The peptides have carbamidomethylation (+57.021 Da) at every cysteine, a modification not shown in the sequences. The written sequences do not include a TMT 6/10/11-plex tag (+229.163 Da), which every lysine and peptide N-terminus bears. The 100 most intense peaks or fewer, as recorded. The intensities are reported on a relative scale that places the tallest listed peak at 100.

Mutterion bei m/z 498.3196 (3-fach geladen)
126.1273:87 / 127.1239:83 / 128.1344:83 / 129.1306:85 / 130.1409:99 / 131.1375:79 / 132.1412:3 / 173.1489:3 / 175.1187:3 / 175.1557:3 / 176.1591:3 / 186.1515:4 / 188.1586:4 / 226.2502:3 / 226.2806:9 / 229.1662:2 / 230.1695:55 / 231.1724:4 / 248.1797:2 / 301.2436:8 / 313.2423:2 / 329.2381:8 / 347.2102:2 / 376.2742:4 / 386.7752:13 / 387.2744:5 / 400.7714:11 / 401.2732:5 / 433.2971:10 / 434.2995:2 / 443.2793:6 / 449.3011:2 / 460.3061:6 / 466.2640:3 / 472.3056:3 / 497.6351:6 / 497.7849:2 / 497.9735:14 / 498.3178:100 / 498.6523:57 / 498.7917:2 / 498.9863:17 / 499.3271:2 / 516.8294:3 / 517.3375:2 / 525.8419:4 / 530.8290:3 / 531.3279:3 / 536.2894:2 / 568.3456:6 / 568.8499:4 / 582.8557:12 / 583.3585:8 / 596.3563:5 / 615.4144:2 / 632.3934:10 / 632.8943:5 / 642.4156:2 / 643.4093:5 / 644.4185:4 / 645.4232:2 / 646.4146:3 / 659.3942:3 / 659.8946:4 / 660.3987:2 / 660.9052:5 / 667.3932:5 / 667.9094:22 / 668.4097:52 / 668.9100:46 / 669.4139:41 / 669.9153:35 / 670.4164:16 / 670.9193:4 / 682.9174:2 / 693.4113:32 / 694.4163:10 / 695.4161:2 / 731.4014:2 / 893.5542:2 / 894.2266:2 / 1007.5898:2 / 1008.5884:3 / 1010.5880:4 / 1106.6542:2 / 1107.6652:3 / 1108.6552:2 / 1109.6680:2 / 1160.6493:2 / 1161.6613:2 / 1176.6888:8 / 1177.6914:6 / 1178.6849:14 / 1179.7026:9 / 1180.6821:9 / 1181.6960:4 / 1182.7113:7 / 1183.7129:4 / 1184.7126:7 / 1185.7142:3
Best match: VNKPYGK
Assignment confidence: very strong, 99%
PTMs: only the fixed ones; Molecular formula: C61[13C]12H120N13[15N]3O16; Calculated monoisotopic mass: 1491.9382 Da; Precursor mass error: -0.8 ppm; Explained intensity: 65%; Cleavages seen: 6 of 6; Protein: Histone-lysine N-methyltransferase NSD2 (NSD2, O96028); Protein's organism: Homo sapiens; Measured neutral mass: 1491.937 Da
Peak assignments: y1 at 376.2742; y2 at 433.2971; y3 at 596.3563; y4 at 693.4113; y4++ at 347.2102; y5++ at 525.8419; y6++ at 582.8557; b1 at 329.2381; b2 at 443.2793; b3++ at 400.7714; b4++ at 449.3011; b5++ at 530.8290; a1 at 301.2436; prec+++ at 498.3178; whole tag at 230.1695; reporter ion at 126.1273; reporter ion at 127.1239; reporter ion at 128.1344; reporter ion at 129.1306; reporter ion at 130.1409; reporter ion at 131.1375; reporter ion 13C at 132.1412; whole tag 13C at 231.1724; b3++ 13C at 401.2732; y2 13C at 434.2995; prec+++ 13C at 498.6523; prec+++ 13C2 at 498.9863; b5++ 13C at 531.3279; y6++ 13C at 583.3585; y4 13C at 694.4163; y4 13C2 at 695.4161

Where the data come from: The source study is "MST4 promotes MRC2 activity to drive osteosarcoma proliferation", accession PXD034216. Material from Homo sapiens was analysed. Experimental condition: strain: SaOS-2; material: osteosarcoma cells; tmt mix: MST4 overexpression and empty vector control, three replicates each. Cleaved with trypsin. Data were collected with HCD fragmentation on Orbitrap Fusion.